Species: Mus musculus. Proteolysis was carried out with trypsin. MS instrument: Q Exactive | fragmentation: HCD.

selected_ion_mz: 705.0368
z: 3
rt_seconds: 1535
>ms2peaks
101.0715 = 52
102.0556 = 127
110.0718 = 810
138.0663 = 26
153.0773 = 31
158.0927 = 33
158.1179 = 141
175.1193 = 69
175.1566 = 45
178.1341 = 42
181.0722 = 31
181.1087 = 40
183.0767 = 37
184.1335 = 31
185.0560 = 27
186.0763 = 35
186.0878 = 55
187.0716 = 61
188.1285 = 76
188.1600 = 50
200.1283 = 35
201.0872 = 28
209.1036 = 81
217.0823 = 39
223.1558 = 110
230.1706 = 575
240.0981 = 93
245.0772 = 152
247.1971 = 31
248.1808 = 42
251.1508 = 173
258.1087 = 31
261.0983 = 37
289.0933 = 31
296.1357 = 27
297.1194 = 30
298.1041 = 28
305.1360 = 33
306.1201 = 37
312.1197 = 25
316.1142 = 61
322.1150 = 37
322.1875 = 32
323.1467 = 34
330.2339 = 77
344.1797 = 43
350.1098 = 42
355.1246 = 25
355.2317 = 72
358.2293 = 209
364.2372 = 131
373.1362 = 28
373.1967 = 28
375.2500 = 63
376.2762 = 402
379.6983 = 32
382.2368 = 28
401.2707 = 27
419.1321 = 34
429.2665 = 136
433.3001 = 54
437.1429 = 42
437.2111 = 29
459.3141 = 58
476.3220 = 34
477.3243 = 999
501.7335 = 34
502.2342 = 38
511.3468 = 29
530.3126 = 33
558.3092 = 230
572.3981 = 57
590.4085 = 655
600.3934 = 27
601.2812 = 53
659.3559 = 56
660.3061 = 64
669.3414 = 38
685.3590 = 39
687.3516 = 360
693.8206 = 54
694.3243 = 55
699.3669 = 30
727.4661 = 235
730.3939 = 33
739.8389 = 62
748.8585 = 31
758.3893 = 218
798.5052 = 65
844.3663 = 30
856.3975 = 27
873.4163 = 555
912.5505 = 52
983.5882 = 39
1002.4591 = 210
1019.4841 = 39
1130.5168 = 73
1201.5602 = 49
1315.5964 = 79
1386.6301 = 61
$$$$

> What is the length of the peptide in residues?
15 amino acid residues.

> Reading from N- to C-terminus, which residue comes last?
Lysine (K)

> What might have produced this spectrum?
[+229.1629]-QAEEADEQANAHLTK[+229.1629]
Posterior probability: 99%

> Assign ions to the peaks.
101.07 imm(Q), 102.06 imm(E), 110.07 imm(H), 158.09 internal-AN-28, 181.11 internal-AH-28, 183.08 internal-AE-18, 186.09 internal-AN, 187.07 internal-AD, 201.09 internal-AE, 209.10 internal-AH, 217.08 internal-DE-28, 223.16 internal-HL-28, 230.17 tag ion, 240.10 internal-EQ-18, 245.08 internal-DE, 251.15 internal-HL, 258.11 internal-EQ, 298.10 internal-EAD-18, 316.11 internal-EAD, 322.19 internal-AHL, 323.15 internal-NAH, 330.23 a1, 355.12 internal-DEQ-18, 355.23 y4-18^2, 358.23 b1, 364.24 y4^2, 373.14 internal-DEQ, 376.28 y1, 401.27 a2, 429.27 b2, 459.31 y2-18, 477.32 y2, 530.31 a3, 558.31 b3, 572.40 y3-18, 590.41 y3, 659.36 a4, 669.34 b4-18, 687.35 b4, 699.37 p-17^3, 727.47 y4, 730.39 a5, 758.39 b5, 798.51 y5, 856.40 b6-17, 873.42 b6, 912.55 y6, 983.59 y7, 1002.46 b7, 1130.52 b8, 1201.56 b9, 1315.60 b10, 1386.63 b11

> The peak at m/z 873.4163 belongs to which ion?
m/z 873.4163 is identified as b6, representing the first 6 residues (QAEEAD), charge 1+.